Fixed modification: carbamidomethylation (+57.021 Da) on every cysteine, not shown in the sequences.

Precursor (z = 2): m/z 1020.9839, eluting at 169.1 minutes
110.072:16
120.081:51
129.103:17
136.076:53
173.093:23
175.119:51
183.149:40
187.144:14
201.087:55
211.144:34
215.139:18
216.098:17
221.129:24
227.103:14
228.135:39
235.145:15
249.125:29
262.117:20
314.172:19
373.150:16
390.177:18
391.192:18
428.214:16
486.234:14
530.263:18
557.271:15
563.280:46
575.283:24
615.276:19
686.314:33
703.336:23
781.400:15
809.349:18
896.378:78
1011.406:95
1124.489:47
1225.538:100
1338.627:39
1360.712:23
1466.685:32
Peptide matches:
- AELNFGAITLN[+0.9840]SMDATSER (0.99)
Mods: deamidation on N11; Calculated monoisotopic mass: 2039.9470 Da; Explained intensity: 72%; Backbone bonds with an ion: 13 of 18
Fragment assignments: 120.081: Imm-F; 173.093: a2; 175.119: y1; 187.144: int IT-CO; 201.087: b2; 215.139: int IT; 228.135: int LN; 262.117: int NF; 314.172: b3; 390.177: int NFGA; 391.192: y3; 428.214: b4; 557.271: b5-H2O; 563.280: y5; 575.283: b5; 615.276: b6-NH3; 686.314: b7-NH3; 703.336: b7; 809.349: y7; 896.378: y8; 1011.406: y9; 1124.489: y10; 1225.538: y11; 1338.627: y12; 1466.685: y14

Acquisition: Origin (species): Homo sapiens. Experimental condition: method: Q Exactive, LC-MS/MS. The digesting enzyme was trypsin. Fragmented using HCD.